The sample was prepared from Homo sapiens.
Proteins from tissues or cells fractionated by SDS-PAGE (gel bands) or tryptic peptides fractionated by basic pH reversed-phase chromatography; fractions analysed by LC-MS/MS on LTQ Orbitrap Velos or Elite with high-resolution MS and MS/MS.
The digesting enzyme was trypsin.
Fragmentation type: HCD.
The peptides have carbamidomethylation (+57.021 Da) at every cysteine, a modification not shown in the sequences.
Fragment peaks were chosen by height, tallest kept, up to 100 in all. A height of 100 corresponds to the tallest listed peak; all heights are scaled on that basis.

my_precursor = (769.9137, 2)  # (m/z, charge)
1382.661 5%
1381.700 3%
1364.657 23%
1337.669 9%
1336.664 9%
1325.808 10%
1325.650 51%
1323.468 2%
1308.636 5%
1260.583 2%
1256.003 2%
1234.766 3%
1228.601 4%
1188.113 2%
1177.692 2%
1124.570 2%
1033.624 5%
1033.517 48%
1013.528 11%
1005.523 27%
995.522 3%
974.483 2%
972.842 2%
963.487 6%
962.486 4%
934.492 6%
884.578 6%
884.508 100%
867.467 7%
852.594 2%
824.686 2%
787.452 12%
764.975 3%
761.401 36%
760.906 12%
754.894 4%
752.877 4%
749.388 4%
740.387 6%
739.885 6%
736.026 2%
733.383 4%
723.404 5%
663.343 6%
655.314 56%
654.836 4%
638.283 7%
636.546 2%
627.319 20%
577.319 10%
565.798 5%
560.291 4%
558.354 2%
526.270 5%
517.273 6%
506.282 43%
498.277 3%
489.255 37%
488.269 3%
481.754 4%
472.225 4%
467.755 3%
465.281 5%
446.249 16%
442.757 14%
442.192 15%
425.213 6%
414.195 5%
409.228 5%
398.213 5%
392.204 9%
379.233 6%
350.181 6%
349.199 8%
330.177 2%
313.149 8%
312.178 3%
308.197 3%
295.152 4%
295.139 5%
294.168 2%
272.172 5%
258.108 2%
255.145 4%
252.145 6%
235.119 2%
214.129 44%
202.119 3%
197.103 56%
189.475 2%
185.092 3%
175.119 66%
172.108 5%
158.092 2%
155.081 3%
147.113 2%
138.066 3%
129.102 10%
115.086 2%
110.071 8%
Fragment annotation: 175.119 (y1 +R), 312.178 (y2 +H), 409.228 (y3 +P), 506.282 (y4 +P), 577.319 (y5 +A), 787.452 (y7 +PL), 884.508 (y8 +P), 442.757 (y8^2+), 663.343 (y12^2+), 214.129 (b2 +GR), 398.213 (b4 +PS), 526.270 (b5 +Q), 655.314 (b6 +E), 425.213 (b8^2+ +PP), 481.754 (b9^2+ +L), 517.273 (b10^2+ +A), 565.798 (b11^2+ +P), 158.092 (y1-NH3), 294.168 (y2-H2O), 295.152 (y2-NH3), 392.204 (y3-NH3), 488.269 (y4-H2O), 489.255 (y4-NH3), 560.291 (y5-NH3), 498.277 (y9-H2O^2+), 654.836 (y12-NH3^2+), 197.103 (b2-NH3), 638.283 (b6-NH3), 627.319 (a6), 760.906 (p-H2O^2+), 761.401 (p-NH3^2+), 185.092 (int. PS), 235.119 (int. PH), 258.108 (int. QE), 295.139 (int. PSQ-H2O), 308.197 (int. PPL), 313.149 (int. PSQ), 379.233 (int. PPLA), 442.192 (int. PSQE), 110.071 (imm(H))
First choice: GRPSQEPPLAPPHR
Assignment confidence: 99%
Mods: none
Molecular formula: C67H107N23O19
Calculated mass: 1537.8114 Da
Precursor mass error: +1.0 ppm
Bonds covered: 11 of 13
From protein: Lysine-specific demethylase 9 (RSBN1, Q5VWQ0)
Location: 101-114
Species: Homo sapiens